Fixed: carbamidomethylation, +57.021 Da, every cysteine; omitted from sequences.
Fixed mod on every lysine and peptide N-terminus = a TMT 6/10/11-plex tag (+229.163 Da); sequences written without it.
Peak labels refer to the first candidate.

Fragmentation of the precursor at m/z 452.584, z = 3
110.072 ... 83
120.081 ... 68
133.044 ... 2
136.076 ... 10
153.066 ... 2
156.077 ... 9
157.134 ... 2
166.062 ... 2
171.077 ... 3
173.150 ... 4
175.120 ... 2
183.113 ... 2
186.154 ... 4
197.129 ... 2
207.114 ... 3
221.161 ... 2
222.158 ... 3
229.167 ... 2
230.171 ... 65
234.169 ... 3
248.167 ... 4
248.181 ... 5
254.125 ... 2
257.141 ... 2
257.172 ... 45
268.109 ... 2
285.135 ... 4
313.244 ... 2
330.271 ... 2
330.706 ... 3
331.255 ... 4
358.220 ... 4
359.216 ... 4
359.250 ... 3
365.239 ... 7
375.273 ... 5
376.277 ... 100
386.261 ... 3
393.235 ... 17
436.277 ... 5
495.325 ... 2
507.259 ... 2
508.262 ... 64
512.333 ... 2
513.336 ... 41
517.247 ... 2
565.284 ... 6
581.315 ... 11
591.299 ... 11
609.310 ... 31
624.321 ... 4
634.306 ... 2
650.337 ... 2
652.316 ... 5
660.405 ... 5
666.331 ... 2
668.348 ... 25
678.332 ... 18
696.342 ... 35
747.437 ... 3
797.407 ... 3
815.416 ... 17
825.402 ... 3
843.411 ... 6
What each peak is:
376.28 y1
513.34 y2
257.17 y2++
660.41 y3
330.71 y3++
747.44 y4
393.24 b1
508.26 b2
609.31 b3
696.34 b4
843.41 b5
359.25 y1-NH3
495.33 y2-H2O
591.30 b3-H2O
678.33 b4-H2O
825.40 b5-H2O
365.24 a1
581.32 a3
668.35 a4
815.42 a5
257.14 internal FH-CO
285.14 internal FH
110.07 H immonium
120.08 F immonium
136.08 Y immonium
230.17 cleaved tag
Leading candidate: YN(+0.98)TSFHK 0.99
Formula: C57[13C]8H96N12[15N]2O17
Calculated mass: 1354.7287 Da
Protein: Carbohydrate sulfotransferase 11 (Chst11, Q9JME2)
Residues: 204-210
Precursor neutral mass: 1354.730 Da

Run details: The sample is from Mus musculus. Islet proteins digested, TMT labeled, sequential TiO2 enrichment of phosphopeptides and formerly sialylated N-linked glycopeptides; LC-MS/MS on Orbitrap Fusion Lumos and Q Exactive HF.